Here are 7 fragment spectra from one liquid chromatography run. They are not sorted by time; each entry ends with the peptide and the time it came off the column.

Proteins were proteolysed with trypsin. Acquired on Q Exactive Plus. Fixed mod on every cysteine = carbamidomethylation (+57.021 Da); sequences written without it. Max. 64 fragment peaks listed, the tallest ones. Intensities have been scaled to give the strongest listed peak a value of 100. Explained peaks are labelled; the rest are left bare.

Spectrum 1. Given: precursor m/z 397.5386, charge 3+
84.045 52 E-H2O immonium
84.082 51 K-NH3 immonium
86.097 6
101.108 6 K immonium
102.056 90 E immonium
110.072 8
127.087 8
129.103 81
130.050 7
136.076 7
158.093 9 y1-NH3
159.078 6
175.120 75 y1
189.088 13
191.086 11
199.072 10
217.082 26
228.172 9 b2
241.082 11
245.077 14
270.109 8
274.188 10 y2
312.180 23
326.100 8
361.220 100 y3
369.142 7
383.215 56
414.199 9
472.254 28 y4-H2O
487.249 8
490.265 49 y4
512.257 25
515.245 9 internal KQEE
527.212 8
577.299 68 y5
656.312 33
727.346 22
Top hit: VKQEESESVR
Probability: 98%
Apparently also in the isolation window: M[+15.9949]ADEAGSEAHR, 3+, precursor 397.17. Ions: y2 312.180, y3 383.215, y4 512.257, y6 656.312, y7 727.346
RT (min): 20.3

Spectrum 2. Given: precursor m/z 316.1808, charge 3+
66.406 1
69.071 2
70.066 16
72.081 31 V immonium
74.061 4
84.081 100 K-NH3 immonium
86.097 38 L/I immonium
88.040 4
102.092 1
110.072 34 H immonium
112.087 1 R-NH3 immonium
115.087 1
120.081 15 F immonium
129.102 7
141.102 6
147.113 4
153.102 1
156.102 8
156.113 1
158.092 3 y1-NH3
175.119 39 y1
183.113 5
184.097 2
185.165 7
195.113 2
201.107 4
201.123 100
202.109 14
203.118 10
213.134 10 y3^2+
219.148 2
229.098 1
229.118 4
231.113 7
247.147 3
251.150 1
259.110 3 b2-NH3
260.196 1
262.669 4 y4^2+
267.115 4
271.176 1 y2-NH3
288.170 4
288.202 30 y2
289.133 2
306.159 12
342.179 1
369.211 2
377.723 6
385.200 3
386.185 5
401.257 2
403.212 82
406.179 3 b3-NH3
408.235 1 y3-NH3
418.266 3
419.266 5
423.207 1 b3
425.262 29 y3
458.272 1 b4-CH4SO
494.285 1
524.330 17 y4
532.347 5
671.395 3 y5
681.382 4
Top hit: KM[+15.9949]FVHLR
Probability: 99%
RT (min): 38.0

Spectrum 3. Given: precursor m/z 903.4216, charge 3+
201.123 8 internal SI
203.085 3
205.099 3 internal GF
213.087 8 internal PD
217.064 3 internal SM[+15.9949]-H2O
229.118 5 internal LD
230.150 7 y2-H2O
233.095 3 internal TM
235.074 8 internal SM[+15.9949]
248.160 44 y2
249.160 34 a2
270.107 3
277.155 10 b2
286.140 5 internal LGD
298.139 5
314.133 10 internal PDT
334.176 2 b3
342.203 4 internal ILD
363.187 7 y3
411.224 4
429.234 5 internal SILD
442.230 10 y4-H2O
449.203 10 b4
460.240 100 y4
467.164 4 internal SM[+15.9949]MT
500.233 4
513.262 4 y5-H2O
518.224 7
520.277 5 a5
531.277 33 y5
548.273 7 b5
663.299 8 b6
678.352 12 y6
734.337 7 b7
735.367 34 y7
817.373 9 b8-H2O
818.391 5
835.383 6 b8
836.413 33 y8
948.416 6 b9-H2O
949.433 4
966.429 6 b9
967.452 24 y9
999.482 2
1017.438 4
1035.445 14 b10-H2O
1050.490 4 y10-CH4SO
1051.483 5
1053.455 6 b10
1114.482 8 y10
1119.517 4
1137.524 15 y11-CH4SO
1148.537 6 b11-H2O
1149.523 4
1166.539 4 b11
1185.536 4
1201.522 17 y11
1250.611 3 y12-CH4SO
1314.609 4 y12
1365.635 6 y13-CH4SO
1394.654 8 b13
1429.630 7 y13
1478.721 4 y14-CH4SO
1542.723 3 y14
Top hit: YLGDVDATMSILDISM[+15.9949]MTGFAPDTK
Probability: 98%
RT (min): 162.2

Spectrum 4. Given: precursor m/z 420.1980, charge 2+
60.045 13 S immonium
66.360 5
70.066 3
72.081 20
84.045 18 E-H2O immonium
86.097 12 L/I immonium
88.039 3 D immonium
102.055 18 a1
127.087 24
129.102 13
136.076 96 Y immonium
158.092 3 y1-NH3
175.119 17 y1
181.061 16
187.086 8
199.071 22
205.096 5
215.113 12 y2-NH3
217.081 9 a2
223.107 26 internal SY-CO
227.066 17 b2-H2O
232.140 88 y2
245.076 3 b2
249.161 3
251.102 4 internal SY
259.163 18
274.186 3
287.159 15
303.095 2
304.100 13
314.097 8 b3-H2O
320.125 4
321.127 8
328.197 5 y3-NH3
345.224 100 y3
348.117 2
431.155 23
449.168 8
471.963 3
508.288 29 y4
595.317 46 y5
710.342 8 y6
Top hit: EDSYLGR
Probability: 99%
RT (min): 36.8

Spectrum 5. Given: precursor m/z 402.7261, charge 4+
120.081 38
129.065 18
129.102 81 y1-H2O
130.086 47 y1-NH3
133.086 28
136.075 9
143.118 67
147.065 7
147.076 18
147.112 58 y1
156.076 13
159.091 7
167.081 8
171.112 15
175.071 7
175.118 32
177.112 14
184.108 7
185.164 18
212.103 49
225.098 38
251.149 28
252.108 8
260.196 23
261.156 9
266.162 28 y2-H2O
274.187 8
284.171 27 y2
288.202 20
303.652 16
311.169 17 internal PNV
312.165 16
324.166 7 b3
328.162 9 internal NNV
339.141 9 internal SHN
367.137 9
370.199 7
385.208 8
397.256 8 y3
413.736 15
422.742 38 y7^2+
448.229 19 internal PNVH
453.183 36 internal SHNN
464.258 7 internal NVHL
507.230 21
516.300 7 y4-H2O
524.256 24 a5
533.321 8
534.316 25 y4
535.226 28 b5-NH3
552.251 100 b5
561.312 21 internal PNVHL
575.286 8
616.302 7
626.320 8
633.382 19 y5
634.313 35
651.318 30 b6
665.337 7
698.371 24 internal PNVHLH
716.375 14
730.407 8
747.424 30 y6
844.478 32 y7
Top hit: VSHNNVLPNVHLHK
Probability: 99%
RT (min): 57.0

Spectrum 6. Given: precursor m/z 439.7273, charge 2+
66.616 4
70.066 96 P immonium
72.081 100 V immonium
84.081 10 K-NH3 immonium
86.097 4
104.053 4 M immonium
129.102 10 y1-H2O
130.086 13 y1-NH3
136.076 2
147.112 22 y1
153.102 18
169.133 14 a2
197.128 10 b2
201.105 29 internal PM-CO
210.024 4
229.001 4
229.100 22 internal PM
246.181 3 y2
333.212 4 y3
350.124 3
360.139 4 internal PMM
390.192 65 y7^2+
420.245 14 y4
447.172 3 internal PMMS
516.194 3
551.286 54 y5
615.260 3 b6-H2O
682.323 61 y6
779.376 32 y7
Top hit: VPMMSSVK
Probability: 99%
RT (min): 53.6

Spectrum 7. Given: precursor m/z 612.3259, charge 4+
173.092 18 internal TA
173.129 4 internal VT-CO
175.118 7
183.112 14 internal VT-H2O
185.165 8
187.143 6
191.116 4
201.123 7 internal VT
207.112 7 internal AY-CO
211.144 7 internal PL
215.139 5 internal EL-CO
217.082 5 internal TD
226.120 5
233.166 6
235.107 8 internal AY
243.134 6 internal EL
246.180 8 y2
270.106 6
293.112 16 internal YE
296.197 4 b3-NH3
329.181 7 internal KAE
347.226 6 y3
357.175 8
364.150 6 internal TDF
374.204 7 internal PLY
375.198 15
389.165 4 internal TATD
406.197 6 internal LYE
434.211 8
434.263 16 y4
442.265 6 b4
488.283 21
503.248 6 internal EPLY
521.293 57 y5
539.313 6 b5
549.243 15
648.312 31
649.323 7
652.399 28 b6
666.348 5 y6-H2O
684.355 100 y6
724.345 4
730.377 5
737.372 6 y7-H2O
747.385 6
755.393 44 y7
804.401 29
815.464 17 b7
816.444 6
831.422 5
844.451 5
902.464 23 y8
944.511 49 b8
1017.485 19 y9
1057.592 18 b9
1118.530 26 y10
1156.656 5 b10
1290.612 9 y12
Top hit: IKAEPLYELVTATDFAYSSTVK
Probability: 99%
RT (min): 157.0